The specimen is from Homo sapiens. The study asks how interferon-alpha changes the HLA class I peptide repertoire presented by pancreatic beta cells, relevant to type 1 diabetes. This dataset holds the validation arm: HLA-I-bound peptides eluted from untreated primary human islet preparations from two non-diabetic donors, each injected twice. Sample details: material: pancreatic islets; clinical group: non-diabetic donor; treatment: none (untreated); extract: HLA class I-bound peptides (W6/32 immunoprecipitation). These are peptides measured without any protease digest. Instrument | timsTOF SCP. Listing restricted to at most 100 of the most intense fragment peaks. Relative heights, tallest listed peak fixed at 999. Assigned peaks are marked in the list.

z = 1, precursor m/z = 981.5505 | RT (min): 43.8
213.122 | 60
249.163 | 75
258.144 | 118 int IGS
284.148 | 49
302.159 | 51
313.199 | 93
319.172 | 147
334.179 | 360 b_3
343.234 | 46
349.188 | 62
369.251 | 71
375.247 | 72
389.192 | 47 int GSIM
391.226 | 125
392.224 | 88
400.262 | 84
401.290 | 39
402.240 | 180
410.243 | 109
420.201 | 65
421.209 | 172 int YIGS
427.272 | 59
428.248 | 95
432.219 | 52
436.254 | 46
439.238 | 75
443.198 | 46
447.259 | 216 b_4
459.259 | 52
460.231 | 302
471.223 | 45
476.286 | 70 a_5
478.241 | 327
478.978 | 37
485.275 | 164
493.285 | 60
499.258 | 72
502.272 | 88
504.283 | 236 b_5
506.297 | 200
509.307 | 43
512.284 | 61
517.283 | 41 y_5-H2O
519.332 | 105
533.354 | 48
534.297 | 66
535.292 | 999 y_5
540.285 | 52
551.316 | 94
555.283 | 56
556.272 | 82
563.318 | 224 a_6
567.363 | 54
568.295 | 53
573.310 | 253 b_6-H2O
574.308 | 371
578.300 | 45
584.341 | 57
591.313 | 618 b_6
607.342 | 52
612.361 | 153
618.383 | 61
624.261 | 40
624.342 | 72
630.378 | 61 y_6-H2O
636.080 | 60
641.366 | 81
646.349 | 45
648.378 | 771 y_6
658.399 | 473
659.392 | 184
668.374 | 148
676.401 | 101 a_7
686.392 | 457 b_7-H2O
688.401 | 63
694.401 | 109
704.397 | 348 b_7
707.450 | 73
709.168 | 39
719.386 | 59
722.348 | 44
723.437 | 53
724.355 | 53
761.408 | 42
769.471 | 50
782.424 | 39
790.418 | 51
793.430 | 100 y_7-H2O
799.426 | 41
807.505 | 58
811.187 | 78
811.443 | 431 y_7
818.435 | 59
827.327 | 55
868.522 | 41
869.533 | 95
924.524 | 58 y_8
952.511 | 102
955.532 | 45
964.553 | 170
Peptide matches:
1) GIYIGSIMK (prob. 0.99)
Intensity explained: 44%
Cleavages seen: 7 of 8
Neutral mass: 980.543 Da
Order not fixed by the main ion series: M8-K9